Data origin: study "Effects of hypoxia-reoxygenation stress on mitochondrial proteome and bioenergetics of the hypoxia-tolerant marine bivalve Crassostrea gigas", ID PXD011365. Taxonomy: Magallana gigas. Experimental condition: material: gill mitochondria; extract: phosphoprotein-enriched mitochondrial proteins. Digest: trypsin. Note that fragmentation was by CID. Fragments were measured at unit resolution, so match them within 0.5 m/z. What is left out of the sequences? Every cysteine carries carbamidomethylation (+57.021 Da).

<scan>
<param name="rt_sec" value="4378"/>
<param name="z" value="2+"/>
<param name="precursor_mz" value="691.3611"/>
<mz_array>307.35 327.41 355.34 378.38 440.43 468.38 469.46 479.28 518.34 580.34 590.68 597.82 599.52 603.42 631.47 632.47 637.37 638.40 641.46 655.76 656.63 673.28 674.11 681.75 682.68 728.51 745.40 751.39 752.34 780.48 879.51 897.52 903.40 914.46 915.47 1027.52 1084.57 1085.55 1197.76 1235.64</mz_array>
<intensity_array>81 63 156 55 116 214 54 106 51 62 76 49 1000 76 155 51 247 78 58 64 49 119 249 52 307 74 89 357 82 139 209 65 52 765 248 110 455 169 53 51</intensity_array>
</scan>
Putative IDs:
1) ALIGLYNGTTACK | confident, 99%
Formula: C60H100N16O19S | Theoretical neutral mass: 1380.7071 Da | Intensity explained: 83% | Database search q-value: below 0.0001 | Measured neutral mass: 1380.708 Da
Peak annotations:
307.35  y2
327.41  a4
355.34  b4
378.38  y3
440.43  a5
468.38  b5
469.46  b5 iso1
479.28  y4
580.34  y5
599.52  y11^2
603.42  a6
631.47  b6
632.47  b6 iso1
637.37  y6
638.40  y6 iso1
682.68  precursor-H2O^2
728.51  b7-NH3
745.40  b7
751.39  y7
752.34  y7 iso1
897.52  y8-NH3
903.40  b9
914.46  y8
915.47  y8 iso1
1027.52  y9
1084.57  y10
1085.55  y10 iso1
1197.76  y11
1235.64  b12